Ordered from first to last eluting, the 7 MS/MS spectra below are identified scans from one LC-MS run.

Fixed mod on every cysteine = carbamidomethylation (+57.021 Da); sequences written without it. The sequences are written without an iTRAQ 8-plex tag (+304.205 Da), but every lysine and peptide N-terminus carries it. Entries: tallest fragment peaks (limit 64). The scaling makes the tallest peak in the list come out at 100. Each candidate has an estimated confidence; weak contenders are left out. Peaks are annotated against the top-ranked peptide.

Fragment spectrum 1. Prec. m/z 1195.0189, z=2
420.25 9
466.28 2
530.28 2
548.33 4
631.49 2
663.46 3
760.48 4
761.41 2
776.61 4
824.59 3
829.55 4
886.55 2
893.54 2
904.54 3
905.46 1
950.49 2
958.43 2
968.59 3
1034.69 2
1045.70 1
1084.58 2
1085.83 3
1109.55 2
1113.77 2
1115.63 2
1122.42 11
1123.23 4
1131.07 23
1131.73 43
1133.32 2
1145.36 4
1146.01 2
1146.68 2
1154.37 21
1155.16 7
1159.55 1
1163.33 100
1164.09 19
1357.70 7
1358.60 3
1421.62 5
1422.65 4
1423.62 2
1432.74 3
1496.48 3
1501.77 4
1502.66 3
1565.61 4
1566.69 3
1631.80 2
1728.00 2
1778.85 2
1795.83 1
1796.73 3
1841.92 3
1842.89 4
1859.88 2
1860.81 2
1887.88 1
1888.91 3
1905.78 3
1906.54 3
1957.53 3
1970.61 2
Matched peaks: 1421.62 is y12, 420.25 is b1 +D, 548.33 is b2 +Q, 968.59 is b6, 1859.88 is b14, 950.49 is b6-H2O, 1842.89 is b14-NH3, 1422.65 is y12 isotope, 1860.81 is b14 isotope
Call: DQM(+15.99)EGSPNTSESFEHM(+15.99)AR (90%)
Precursor error: -1.4 ppm
Bonds covered: 4 of 17
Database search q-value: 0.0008

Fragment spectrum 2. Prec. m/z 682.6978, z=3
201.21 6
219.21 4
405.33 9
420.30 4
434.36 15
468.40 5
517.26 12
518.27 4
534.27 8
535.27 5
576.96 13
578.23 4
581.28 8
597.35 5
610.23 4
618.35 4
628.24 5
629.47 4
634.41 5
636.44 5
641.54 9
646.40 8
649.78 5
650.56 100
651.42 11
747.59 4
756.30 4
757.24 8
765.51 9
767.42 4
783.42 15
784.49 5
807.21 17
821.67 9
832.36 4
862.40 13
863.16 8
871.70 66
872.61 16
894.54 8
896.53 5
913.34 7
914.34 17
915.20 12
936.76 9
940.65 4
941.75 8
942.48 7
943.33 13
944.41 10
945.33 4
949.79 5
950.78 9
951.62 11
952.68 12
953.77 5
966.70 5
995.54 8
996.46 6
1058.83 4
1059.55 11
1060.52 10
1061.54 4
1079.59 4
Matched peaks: 405.33 is y3 +TER, 534.27 is y4 +E, 966.70 is y5 +K, 576.96 is y7²⁺ +SV, 641.54 is y8²⁺ +E, 807.21 is y11²⁺ +TTE, 434.36 is b1 +E, 636.44 is b3 +TT, 765.51 is b4 +E, 894.54 is b5 +E, 821.67 is b9²⁺, 871.70 is b10²⁺ +T, 936.76 is b11²⁺ +E, 618.35 is b3-H2O, 517.26 is y4-NH3 or b2-H2O
Call: ETTEESVKETER (99%)
Precursor error: -1.1 ppm
Bonds covered: 9 of 11
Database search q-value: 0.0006

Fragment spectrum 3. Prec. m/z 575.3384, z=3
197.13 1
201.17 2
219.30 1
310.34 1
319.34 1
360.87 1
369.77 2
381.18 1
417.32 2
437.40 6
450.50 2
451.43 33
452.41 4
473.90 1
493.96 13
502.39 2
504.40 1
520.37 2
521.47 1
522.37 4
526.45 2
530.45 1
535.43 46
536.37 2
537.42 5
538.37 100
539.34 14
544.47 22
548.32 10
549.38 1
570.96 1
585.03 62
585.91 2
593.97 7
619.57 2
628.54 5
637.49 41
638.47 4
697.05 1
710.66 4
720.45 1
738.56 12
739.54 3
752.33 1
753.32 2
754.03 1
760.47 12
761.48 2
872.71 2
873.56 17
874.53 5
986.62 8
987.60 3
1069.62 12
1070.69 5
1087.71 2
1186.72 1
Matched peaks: 451.43 is y1 +K, 538.37 is y2 +S, 637.49 is y3 +V, 738.56 is y4 +T, 548.32 is b3 +GGE, 760.47 is b5 +PD, 873.56 is b6 +L, 437.40 is b6²⁺, 986.62 is b7 +L, 493.96 is b7²⁺, 1087.71 is b8 +T, 544.47 is b8²⁺, 1186.72 is b9 +V, 593.97 is b9²⁺, 1069.62 is b8-H2O, 535.43 is b8-H2O²⁺, 585.03 is b9-H2O²⁺, 628.54 is b10-H2O²⁺, 452.41 is y1 isotope, 539.34 is y2 isotope, 549.38 is b3 isotope, 638.47 is y3 isotope, 739.54 is y4 isotope, 761.48 is b5 isotope, 874.53 is b6 isotope, 987.60 is b7 isotope, 1070.69 is b8-H2O isotope
Call: GGEPDLLTVSK (99%)
Precursor error: -2.5 ppm
Bonds covered: 7 of 10
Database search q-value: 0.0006

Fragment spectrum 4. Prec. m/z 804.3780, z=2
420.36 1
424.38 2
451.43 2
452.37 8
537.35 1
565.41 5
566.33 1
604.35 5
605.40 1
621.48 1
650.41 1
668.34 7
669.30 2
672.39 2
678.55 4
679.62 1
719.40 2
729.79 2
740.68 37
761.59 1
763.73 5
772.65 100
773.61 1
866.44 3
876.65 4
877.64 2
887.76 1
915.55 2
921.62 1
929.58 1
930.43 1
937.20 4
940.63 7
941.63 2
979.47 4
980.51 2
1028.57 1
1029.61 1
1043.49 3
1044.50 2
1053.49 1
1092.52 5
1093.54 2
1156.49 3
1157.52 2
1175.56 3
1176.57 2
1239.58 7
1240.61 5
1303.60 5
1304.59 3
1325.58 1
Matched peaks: 668.34 is y5, 1043.49 is y8 +LM(+15.99)D, 1156.49 is y9 +I, 452.37 is b1 +F, 565.41 is b2 +I, 678.55 is b3 +L, 940.63 is b5 +M(+15.99)D, 566.33 is b2 isotope, 669.30 is y5 isotope, 679.62 is b3 isotope, 941.63 is b5 isotope, 1044.50 is y8 isotope, 1157.52 is y9 isotope
Call: FILM(+15.99)DCM(+15.99)EGR (90%)
Precursor error: -2.8 ppm
Bonds covered: 4 of 9
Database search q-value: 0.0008

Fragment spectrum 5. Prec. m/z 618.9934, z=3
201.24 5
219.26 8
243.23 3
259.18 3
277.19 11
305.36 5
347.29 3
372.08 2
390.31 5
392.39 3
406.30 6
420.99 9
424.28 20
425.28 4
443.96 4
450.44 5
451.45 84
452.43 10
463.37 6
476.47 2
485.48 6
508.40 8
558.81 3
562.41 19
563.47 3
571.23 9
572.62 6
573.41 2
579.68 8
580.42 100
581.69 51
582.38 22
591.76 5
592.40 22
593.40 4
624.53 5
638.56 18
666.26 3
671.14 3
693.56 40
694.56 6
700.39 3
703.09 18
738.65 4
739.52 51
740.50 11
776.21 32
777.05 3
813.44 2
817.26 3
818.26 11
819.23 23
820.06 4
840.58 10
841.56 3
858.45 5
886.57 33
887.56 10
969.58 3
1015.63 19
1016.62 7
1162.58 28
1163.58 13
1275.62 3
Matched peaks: 451.45 is y1 +K, 580.42 is y2 +E, 693.56 is y3 +L, 347.29 is y3²⁺, 840.58 is y4 +M(+15.99), 420.99 is y4²⁺, 969.58 is y5 +E, 485.48 is y5²⁺, 558.81 is y6²⁺ +F, 392.39 is b1 +S, 463.37 is b2 +A, 592.40 is b3 +E, 739.52 is b4 +F, 886.57 is b5 +F, 443.96 is b5²⁺, 1015.63 is b6 +E, 508.40 is b6²⁺, 1162.58 is b7 +M(+15.99), 581.69 is b7²⁺, 1275.62 is b8 +L, 638.56 is b8²⁺, 703.09 is b9²⁺ +E, 562.41 is y2-H2O, 476.47 is y5-H2O²⁺, 452.43 is y1 isotope, 593.40 is b3 isotope, 694.56 is y3 isotope, 740.50 is b4 isotope, 841.56 is y4 isotope, 887.56 is b5 isotope, 1016.62 is b6 isotope, 1163.58 is b7 isotope
Call: SAEFFEM(+15.99)LEK (99%)
Precursor error: -6.0 ppm
Bonds covered: 9 of 9
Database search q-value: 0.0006

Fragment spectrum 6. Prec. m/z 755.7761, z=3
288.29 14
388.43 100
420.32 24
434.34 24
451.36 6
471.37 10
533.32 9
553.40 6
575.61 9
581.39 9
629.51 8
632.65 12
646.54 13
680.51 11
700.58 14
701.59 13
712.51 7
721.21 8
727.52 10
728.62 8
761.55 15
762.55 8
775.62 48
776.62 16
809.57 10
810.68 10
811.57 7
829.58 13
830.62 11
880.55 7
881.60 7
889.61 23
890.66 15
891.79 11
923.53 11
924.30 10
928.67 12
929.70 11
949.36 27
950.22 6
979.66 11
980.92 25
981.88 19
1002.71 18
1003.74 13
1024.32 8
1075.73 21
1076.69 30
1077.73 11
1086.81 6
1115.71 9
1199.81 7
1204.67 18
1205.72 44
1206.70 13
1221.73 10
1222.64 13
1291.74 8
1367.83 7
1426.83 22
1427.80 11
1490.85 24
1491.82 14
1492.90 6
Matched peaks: 775.62 is y4, 388.43 is y4²⁺, 890.66 is y5 +D, 1003.74 is y6 +L, 632.65 is y8²⁺ +LM(+15.99), 923.53 is y13²⁺, 420.32 is b1 +D, 533.32 is b2 +L, 646.54 is b3 +L, 761.55 is b4 +D, 889.61 is b5 +Q, 1002.71 is b6 +I, 1115.71 is b7 +L, 1490.85 is b10 +M(+15.99)LD, 629.51 is b3-NH3, 762.55 is b4 isotope, 776.62 is y4 isotope, 1491.82 is b10 isotope
Call: DLLDQILM(+15.99)LDPAKR (99%)
Precursor error: +1.8 ppm
Bonds covered: 10 of 13
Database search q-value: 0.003

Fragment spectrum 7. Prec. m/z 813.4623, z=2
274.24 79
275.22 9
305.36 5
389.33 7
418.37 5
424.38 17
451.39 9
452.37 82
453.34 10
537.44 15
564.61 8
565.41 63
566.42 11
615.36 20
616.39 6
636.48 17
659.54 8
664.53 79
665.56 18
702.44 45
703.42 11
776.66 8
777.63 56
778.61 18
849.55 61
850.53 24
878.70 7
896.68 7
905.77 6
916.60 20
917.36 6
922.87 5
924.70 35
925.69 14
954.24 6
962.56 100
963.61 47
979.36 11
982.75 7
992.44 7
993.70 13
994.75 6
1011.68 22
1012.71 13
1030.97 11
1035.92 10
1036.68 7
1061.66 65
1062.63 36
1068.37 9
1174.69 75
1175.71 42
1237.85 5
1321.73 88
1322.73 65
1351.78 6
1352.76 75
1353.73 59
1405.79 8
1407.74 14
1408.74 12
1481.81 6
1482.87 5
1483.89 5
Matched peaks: 274.24 is y2 +VR, 389.33 is y3 +D, 615.36 is y5 +PE, 702.44 is y6 +S, 849.55 is y7 +F, 962.56 is y8 +L, 1061.66 is y9 +V, 1174.69 is y10 +L, 452.37 is b1 +F, 565.41 is b2 +L, 664.53 is b3 +V, 777.63 is b4 +L, 924.70 is b5 +F, 1011.68 is b6 +S, 1237.85 is b8 +PE, 1352.76 is b9 +D, 993.70 is b6-H2O, 424.38 is a1, 537.44 is a2, 636.48 is a3, 896.68 is a5, 453.34 is b1 isotope, 566.42 is b2 isotope, 616.39 is y5 isotope, 665.56 is b3 isotope, 703.42 is y6 isotope, 778.61 is b4 isotope, 850.53 is y7 isotope, 925.69 is b5 isotope, 963.61 is y8 isotope, 994.75 is b6-H2O isotope, 1012.71 is b6 isotope, 1062.63 is y9 isotope, 1175.71 is y10 isotope, 1353.73 is b9 isotope
Call: FLVLFSPEDVR (99%)
Precursor error: -1.9 ppm
Bonds covered: 8 of 10
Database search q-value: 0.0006

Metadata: Derived from Rattus rattus. Digestion protease: trypsin. Instrument: LTQ Orbitrap Velos (fragmentation by CID). Fragment masses are of low resolution, good to about 0.5 m/z.